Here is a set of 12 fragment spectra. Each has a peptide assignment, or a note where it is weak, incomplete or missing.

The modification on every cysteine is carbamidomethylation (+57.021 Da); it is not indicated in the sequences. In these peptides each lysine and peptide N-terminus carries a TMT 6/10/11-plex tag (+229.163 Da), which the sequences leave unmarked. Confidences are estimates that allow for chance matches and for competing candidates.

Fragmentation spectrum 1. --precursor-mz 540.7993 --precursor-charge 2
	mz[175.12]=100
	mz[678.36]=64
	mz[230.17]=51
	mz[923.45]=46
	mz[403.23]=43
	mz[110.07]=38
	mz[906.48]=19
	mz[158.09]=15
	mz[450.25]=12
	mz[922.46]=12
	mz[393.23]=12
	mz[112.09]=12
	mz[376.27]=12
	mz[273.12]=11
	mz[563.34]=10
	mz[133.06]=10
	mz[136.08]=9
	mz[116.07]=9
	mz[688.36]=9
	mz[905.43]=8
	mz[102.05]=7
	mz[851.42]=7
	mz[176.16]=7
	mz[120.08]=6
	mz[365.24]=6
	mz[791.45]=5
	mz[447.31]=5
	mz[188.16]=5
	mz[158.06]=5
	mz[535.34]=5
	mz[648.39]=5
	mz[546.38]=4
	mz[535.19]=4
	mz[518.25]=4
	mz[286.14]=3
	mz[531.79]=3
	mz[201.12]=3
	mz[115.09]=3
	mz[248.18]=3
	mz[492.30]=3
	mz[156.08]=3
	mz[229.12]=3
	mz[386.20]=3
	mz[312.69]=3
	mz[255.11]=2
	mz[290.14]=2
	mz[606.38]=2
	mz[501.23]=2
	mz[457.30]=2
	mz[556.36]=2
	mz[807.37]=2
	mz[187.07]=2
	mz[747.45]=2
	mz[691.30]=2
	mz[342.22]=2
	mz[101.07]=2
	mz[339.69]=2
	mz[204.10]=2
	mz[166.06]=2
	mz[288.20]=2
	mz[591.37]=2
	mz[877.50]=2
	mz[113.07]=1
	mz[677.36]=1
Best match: YGLDLDR - fairly confident
Bonds covered: 6 of 6
Peak identities: 175.12 y1; 678.36 b4; 230.17 whole tag; 403.23 y3; 906.48 b6; 158.09 y1-NH3; 450.25 b2; 393.23 b1; 112.09 immonium R-NH3; 273.12 y2-NH3; 563.34 b3; 136.08 immonium Y; 688.36 y6; 365.24 a1; 791.45 b5; 535.34 a3; 518.25 y4; 286.14 int GLD; 531.79 p-H2O²⁺; 201.12 int LD-CO; 229.12 int LD; 386.20 y3-NH3; 290.14 y2; 501.23 y4-NH3

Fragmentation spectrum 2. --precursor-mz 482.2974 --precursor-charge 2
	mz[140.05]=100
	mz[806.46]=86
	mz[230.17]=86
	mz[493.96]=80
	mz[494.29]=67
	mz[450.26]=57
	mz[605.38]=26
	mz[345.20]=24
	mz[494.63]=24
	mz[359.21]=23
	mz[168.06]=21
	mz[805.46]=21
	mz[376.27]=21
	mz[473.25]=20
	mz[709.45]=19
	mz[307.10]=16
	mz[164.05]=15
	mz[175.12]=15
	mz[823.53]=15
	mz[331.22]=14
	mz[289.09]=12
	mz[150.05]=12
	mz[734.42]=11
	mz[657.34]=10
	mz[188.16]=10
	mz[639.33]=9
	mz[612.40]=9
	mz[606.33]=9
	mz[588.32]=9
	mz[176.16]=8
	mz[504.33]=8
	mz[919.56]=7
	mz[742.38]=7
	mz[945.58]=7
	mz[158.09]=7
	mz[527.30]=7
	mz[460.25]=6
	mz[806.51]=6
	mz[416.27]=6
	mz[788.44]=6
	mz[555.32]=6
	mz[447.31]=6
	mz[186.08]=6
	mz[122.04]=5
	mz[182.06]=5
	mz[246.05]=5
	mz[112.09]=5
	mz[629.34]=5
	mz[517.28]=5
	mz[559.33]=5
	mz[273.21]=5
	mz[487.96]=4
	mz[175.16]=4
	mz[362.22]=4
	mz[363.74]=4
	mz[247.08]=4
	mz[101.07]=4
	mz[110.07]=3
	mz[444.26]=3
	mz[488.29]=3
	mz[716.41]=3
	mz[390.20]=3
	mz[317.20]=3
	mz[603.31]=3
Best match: unidentified

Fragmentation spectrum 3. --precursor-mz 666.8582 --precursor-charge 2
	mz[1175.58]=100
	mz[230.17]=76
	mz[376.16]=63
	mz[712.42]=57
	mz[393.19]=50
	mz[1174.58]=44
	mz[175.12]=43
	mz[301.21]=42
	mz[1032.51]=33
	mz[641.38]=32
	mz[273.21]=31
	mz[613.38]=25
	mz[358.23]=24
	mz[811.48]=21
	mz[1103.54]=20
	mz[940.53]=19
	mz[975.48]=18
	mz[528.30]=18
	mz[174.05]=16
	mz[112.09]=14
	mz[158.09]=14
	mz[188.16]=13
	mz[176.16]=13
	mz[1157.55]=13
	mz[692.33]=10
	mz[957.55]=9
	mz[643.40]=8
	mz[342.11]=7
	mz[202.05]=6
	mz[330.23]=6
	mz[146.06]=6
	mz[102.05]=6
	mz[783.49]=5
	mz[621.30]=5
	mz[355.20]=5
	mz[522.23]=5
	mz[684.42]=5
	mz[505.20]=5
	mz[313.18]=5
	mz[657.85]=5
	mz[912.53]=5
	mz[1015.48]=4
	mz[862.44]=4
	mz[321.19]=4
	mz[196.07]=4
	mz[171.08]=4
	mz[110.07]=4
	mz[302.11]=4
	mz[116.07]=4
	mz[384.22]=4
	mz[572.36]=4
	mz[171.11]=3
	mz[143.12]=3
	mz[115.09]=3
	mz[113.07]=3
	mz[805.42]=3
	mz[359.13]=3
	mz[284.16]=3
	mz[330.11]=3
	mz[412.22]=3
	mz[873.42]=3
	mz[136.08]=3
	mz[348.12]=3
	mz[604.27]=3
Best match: no confident match

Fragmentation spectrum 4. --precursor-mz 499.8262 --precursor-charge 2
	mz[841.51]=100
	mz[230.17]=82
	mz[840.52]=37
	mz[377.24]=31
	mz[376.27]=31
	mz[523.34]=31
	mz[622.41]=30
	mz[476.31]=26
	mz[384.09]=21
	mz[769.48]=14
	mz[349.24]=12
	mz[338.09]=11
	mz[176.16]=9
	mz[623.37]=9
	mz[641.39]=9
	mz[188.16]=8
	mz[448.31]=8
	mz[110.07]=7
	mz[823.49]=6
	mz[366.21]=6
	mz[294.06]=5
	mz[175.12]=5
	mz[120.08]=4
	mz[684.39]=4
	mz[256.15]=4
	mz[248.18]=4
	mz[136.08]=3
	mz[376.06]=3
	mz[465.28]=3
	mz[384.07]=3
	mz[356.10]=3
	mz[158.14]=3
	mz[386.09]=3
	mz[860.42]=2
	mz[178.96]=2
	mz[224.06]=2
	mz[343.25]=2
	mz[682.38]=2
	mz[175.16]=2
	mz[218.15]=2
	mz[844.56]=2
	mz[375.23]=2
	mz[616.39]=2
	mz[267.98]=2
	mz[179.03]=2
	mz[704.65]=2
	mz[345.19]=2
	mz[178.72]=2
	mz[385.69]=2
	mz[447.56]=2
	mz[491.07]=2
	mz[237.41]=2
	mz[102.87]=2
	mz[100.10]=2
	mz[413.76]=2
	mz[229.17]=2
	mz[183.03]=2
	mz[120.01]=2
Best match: not identified

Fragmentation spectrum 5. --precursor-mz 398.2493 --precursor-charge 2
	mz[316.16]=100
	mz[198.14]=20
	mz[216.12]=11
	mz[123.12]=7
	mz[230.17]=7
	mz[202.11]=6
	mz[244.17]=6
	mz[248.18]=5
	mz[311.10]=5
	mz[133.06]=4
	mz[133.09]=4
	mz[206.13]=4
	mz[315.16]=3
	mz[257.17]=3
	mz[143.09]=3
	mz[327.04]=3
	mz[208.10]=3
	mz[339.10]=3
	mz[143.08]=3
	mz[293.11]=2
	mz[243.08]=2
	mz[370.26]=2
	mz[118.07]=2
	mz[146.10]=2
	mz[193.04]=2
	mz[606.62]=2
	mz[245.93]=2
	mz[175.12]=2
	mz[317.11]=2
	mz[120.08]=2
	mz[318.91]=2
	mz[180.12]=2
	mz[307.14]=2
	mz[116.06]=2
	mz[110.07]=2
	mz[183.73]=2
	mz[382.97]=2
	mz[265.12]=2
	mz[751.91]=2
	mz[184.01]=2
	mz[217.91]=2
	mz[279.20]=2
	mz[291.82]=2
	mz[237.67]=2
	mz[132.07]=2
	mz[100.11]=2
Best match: unidentified

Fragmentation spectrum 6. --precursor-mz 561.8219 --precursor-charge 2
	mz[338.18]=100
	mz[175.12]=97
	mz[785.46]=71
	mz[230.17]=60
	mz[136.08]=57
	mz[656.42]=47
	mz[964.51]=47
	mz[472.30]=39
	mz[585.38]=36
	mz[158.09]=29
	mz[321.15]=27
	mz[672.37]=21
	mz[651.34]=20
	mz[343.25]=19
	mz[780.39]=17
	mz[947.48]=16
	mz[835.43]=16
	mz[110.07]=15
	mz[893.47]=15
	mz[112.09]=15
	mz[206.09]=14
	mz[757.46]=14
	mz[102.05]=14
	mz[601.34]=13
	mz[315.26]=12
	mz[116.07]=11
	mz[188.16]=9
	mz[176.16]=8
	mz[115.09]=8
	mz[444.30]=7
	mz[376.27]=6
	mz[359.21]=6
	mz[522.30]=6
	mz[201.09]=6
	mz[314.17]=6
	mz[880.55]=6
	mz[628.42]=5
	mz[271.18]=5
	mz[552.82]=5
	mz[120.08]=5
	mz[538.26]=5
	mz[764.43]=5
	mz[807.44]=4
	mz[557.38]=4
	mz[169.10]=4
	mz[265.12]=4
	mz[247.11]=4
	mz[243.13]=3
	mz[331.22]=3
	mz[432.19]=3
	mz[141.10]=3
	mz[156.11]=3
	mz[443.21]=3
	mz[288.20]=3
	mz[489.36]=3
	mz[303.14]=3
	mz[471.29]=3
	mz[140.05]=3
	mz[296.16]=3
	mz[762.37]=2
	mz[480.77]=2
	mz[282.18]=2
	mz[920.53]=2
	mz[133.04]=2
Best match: ELEAYIR - leaning
Peak identities: 175.12 y1; 230.17 whole tag; 136.08 immonium Y; 472.30 b2; 158.09 y1-NH3; 672.37 b4; 651.34 y5; 835.43 b5; 112.09 immonium R-NH3; 102.05 immonium E; 601.34 b3; 444.30 a2; 359.21 b1; 522.30 y4; 314.17 int LEA; 271.18 y2-NH3; 552.82 p-H2O²⁺; 764.43 y6; 807.44 a5; 331.22 a1; 288.20 y2; 296.16 int LEA-H2O

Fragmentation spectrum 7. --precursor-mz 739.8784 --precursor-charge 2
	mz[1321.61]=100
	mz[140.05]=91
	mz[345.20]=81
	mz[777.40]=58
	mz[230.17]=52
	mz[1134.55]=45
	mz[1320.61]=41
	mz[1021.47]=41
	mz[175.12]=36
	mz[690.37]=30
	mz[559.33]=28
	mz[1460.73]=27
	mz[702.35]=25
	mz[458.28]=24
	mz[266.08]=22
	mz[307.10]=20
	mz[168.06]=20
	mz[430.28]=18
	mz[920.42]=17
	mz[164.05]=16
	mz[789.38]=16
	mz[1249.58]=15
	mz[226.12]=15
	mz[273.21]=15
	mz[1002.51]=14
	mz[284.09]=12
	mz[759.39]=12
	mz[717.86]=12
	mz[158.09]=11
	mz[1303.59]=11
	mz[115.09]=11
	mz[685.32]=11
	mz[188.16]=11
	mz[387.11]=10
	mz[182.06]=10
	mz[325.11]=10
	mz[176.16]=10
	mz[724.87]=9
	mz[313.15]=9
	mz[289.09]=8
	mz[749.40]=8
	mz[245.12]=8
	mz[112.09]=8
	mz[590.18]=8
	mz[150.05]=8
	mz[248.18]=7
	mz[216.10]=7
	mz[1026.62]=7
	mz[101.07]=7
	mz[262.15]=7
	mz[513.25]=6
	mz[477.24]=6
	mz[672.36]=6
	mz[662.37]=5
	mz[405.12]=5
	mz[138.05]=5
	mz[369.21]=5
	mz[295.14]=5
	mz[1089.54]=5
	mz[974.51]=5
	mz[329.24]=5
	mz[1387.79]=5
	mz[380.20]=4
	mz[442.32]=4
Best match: unassigned

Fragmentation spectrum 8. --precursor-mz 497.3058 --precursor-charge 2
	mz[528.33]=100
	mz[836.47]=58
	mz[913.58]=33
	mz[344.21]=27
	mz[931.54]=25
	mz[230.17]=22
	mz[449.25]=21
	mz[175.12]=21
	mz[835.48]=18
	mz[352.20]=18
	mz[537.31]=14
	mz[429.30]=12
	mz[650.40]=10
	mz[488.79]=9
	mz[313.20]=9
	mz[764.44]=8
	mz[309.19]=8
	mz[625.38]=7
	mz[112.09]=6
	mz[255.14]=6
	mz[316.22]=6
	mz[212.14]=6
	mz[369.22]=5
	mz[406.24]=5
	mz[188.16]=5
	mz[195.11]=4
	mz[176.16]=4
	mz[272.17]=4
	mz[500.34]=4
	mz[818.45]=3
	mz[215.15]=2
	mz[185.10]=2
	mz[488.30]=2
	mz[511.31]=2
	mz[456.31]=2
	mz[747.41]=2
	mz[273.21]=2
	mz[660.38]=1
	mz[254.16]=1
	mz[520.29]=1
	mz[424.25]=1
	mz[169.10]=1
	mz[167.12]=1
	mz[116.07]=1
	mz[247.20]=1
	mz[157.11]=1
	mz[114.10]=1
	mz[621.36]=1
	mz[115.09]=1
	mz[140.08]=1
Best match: NIAPPPR - fairly confident
Bonds covered: 6 of 6
Peak identities: 528.33 b3; 344.21 b1; 230.17 whole tag; 449.25 y4-NH3; 175.12 y1; 352.20 y3-NH3; 537.31 y5; 429.30 a2; 650.40 y6; 488.79 p-NH3²⁺; 625.38 b4; 112.09 immonium R-NH3; 255.14 y2-NH3; 316.22 a1; 369.22 y3; 195.11 int PP; 272.17 y2; 500.34 a3; 488.30 p-H2O²⁺; 511.31 b3-NH3; 254.16 y2-H2O; 520.29 y5-NH3; 169.10 int AP; 167.12 int PP-CO; 157.11 y1-H2O

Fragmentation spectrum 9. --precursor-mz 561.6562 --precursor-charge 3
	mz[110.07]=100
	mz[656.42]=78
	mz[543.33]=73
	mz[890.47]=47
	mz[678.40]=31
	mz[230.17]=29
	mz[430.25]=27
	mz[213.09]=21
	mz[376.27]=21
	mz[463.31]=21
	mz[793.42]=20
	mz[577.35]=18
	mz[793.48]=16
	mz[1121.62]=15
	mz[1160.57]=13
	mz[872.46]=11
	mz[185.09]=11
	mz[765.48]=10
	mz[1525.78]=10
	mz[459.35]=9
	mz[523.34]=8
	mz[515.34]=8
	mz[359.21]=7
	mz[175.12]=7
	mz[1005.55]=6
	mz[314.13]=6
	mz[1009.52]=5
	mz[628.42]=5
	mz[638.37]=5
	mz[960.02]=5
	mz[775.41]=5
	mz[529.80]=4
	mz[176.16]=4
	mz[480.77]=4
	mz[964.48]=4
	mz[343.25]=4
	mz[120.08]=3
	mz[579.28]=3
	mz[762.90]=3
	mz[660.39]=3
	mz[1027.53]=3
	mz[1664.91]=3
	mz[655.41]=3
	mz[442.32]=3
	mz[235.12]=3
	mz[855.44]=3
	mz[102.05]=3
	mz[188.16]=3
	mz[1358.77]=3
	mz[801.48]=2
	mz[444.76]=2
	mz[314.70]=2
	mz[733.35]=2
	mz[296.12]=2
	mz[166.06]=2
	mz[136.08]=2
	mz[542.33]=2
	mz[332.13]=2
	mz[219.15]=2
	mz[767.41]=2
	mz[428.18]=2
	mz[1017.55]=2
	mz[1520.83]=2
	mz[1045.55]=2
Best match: EAIIHPDTNSK - confident
Bonds covered: 10 of 10
Peak identities: 110.07 immonium H; 656.42 b4; 543.33 b3; 890.47 y6; 678.40 y4; 230.17 whole tag; 430.25 b2; 213.09 int PD; 376.27 y1; 463.31 y2; 793.42 y5; 577.35 y3; 793.48 b5; 872.46 y6-H2O; 185.09 int PD-CO; 765.48 a5; 515.34 a3; 359.21 b1; 1005.55 b7; 314.13 int PDT; 1009.52 y7-H2O; 628.42 a4; 775.41 y5-H2O; 660.39 y4-H2O; 1027.53 y7; 235.12 int HP; 102.05 immonium E; 296.12 int PDT-H2O; 428.18 int PDTN

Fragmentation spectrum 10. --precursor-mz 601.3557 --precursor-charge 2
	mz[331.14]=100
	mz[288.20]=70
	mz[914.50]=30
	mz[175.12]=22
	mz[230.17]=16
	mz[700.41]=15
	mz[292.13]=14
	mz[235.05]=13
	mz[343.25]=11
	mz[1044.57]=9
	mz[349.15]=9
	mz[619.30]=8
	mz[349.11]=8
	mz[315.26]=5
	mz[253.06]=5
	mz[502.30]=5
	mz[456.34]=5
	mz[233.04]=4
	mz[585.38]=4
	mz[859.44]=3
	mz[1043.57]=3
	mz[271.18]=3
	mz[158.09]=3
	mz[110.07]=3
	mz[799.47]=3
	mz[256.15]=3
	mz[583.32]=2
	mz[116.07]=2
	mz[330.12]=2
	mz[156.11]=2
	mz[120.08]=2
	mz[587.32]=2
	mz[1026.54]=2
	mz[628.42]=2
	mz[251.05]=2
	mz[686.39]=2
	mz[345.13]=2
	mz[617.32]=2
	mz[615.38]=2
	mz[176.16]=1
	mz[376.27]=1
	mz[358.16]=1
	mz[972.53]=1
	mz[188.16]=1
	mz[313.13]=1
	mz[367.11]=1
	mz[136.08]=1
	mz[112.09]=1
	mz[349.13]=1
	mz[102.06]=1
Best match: ILEDVDIR - fairly confident
Bonds covered: 7 of 7
Peak identities: 288.20 y2; 914.50 b6; 175.12 y1; 230.17 whole tag; 700.41 b4; 343.25 b1; 315.26 a1; 502.30 y4; 456.34 b2; 585.38 b3; 859.44 y7; 271.18 y2-NH3; 158.09 y1-NH3; 799.47 b5; 617.32 y5; 358.16 int LED; 112.09 immonium R-NH3; 102.06 immonium E

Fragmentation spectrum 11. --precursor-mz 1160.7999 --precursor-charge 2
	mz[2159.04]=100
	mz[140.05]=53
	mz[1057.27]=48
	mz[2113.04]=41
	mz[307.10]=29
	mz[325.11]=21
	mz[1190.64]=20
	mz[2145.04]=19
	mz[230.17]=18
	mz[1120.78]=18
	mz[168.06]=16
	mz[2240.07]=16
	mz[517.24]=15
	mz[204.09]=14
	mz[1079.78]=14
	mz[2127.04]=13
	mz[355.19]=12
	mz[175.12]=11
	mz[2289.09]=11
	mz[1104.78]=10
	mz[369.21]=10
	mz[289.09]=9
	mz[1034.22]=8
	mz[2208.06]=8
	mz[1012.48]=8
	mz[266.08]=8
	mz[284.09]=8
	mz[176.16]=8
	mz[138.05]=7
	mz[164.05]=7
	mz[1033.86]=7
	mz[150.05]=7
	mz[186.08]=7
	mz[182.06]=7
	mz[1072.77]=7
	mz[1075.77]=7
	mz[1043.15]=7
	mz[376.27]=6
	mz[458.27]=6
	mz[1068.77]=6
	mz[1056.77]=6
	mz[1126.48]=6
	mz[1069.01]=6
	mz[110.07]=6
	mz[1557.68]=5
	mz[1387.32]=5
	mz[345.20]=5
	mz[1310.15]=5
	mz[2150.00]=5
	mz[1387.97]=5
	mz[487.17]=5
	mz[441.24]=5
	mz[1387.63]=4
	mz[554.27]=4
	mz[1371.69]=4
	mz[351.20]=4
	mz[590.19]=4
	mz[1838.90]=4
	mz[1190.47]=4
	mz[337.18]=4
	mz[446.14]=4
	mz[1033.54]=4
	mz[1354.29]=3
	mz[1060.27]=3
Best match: no confident match

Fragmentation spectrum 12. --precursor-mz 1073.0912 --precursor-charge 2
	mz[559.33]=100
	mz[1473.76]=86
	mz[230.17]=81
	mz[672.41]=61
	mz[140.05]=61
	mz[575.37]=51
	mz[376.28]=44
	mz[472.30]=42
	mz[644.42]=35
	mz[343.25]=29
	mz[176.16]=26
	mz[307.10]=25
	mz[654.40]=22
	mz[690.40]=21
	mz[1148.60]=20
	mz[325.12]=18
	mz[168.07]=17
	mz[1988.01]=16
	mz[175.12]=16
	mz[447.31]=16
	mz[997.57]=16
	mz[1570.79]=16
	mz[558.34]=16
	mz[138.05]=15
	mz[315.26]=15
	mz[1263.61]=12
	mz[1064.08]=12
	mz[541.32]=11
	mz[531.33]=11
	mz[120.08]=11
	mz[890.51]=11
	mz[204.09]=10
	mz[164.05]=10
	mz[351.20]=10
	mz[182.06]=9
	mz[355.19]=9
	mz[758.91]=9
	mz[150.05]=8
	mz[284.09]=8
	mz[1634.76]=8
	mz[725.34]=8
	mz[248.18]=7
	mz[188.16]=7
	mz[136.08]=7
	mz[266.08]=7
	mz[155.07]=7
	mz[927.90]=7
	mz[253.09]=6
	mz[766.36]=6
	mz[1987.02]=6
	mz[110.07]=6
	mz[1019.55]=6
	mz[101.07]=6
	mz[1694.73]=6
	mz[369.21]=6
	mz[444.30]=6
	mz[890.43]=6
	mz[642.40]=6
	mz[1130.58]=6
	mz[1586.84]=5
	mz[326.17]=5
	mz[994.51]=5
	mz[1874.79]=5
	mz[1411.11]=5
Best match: LESIPLDEETVDQAK - confident
Bonds covered: 11 of 14
Peak identities: 559.33 b3; 1473.76 y11; 230.17 whole tag; 672.41 b4; 575.37 y3; 376.28 y1; 472.30 b2; 644.42 a4; 343.25 b1; 654.40 b4-H2O; 690.40 y4; 1148.60 y8; 447.31 y2; 997.57 b7; 558.34 y3-NH3; 315.26 a1; 1064.08 p-H2O²⁺; 541.32 b3-H2O; 531.33 a3; 890.51 y6; 1019.55 y7; 101.07 immonium Q; 444.30 a2; 1130.58 y8-H2O; 1586.84 y12; 326.17 int PLD

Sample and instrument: The sample derives from Nematostella vectensis. Proteins were cut into peptides with trypsin. Instrument = Q Exactive.